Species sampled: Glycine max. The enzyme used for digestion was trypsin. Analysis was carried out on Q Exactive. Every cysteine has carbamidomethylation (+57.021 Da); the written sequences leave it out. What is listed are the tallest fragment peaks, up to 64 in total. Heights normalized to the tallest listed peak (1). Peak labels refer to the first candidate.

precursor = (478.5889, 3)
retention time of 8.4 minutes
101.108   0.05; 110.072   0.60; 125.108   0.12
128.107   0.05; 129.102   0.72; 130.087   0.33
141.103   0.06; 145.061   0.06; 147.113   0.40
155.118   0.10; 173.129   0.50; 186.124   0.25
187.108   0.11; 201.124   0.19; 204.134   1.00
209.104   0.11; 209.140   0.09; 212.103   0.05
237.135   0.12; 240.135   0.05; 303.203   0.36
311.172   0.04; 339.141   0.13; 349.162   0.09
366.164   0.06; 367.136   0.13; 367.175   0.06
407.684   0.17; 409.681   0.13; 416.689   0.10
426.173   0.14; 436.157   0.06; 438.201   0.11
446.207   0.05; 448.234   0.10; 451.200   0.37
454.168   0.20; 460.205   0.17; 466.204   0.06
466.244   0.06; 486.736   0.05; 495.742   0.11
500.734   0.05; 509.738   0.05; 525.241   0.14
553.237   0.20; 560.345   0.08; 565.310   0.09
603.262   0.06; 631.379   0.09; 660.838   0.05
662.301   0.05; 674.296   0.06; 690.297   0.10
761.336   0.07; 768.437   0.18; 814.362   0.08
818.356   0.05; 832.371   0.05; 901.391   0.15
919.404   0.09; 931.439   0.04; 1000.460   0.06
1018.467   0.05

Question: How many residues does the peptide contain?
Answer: A total of 15 residues.

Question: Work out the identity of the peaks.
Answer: 147.113 is y1 +K; 204.134 is y2 +G; 303.203 is y3 +V; 560.345 is y6 +GTV; 631.379 is y7 +A; 768.437 is y8 +H; 660.838 is y14++; 201.124 is b2 +LS; 931.439 is b10; 129.102 is y1-H2O; 130.087 is y1-NH3; 186.124 is y2-H2O; 187.108 is y2-NH3; 240.135 is b3-H2O; 173.129 is a2; 145.061 is internal SG; 209.104 is internal HA; 209.140 is internal HV-CO; 237.135 is internal HV; 367.136 is internal GGDH; 367.175 is internal HAGT; 101.108 is K immonium; 110.072 is H immonium

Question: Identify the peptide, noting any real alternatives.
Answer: LSGGDHVHAGTVVGK
How sure: confident, 99%
Alternative assignments: nothing close

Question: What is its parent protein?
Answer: Ribulose bisphosphate carboxylase large chain (rbcL, P27066), residues 320 to 334.

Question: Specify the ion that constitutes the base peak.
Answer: m/z 204.134 is assigned as y2, that is, the last 2 residues (GK), charge 1+.